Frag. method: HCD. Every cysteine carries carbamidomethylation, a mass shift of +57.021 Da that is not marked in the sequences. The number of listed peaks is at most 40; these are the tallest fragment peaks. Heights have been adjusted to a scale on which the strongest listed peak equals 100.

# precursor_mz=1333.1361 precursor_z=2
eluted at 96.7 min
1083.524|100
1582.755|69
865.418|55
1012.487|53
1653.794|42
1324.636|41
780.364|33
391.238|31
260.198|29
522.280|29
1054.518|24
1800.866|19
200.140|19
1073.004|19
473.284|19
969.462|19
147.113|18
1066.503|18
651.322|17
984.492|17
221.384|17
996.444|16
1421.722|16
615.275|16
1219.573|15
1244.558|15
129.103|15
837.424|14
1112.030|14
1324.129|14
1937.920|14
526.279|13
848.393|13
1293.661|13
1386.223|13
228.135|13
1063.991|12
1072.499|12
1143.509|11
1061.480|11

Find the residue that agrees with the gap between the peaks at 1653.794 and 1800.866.
Gap: 147.072 | Match: phenylalanine (F) | Residue mass: 147.068

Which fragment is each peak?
{"y1 +K": 147.113, "y2 +I": 260.198, "y3 +M": 391.238, "y4 +M": 522.280, "y5 +E": 651.322, "y6 +E": 780.364, "y8 +TD": 996.444, "y9 +F": 1143.509, "y10 +T": 1244.558, "y13 +PLQ": 1582.755, "y14 +A": 1653.794, "y15 +F": 1800.866, "y16 +H": 1937.920, "y16^2+": 969.462, "y18^2+ +GI": 1054.518, "y19^2+ +N[+0.9840]": 1112.030, "y21^2+ +TN": 1219.573, "b2 +NI": 228.135, "b6": 615.275, "b8 +IH": 865.418, "b9 +F": 1012.487, "b10 +A": 1083.524, "b12 +PL": 1293.661, "b13 +Q": 1421.722, "b19^2+": 1072.499, "y1-18": 129.103, "b8-17": 848.393, "b10-17": 1066.503, "b19-17^2+": 1063.991, "a2": 200.140, "a8": 837.424, "a9": 984.492, "precursor-18^2+": 1324.129, "precursor-17^2+": 1324.636, "b19^2+ M+1": 1073.004}

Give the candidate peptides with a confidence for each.
NITNN[+0.9840]GIHFAPLQTFTDEEMMIK - high

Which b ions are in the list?
b2, b6, b8, b9, b10, b12, b13 and b19.